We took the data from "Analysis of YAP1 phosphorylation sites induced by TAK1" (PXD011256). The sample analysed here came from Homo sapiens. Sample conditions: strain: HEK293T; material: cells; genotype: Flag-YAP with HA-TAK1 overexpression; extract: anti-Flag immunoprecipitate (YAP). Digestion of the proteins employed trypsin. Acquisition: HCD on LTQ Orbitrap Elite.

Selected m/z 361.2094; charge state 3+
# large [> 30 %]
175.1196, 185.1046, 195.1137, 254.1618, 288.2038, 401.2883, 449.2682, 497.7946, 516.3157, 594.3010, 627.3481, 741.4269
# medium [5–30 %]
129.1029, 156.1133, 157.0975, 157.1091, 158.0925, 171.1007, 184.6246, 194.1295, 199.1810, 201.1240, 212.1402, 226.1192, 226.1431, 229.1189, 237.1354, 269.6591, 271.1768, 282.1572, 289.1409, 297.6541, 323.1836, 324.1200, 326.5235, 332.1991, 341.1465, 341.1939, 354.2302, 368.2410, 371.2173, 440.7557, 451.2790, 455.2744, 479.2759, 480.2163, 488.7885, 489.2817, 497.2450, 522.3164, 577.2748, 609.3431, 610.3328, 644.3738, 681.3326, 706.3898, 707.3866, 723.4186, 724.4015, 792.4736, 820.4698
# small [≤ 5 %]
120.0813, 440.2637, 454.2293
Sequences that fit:
1. SPRPQDLIR [99%]
Theoretical neutral mass: 1080.6040 Da
Mass error: +2.2 ppm
Explained intensity: 75%
Source protein: Signal recognition particle subunit SRP68 (SRP68, Q9UHB9)
Protein positions: 418-426
Protein's organism: Homo sapiens
Neutral mass: 1080.606 Da
Residues whose order the peaks leave open: none
Labelled peaks: 157.0975 a_2 | 157.1091 y_1-H2O | 158.0925 y_1-NH3 | 171.1007 b_3 2+ | 175.1196 y_1 | 201.1240 int(DL-CO) | 226.1192 int(PQ) | 229.1189 int(DL) | 254.1618 int(PR) | 271.1768 y_2-NH3 | 288.2038 y_2 | 323.1836 b_3-H2O | 332.1991 y_8 3+ | 341.1465 int(PQD) | 341.1939 b_3 | 371.2173 y_6 2+ | 401.2883 y_3 | 440.2637 y_7-H2O 2+ | 440.7557 y_7-NH3 2+ | 449.2682 y_7 2+ | 454.2293 int(PQDL) | 479.2759 int(PRPQ) | 488.7885 y_8-H2O 2+ | 489.2817 y_8-NH3 2+ | 497.2450 int(RPQD) | 497.7946 y_8 2+ | 516.3157 y_4 | 594.3010 int(PRPQD) | 627.3481 y_5-NH3 | 644.3738 y_5 | 681.3326 b_6 | 707.3866 int(PRPQDL) | 723.4186 y_6-H2O | 724.4015 y_6-NH3 | 741.4269 y_6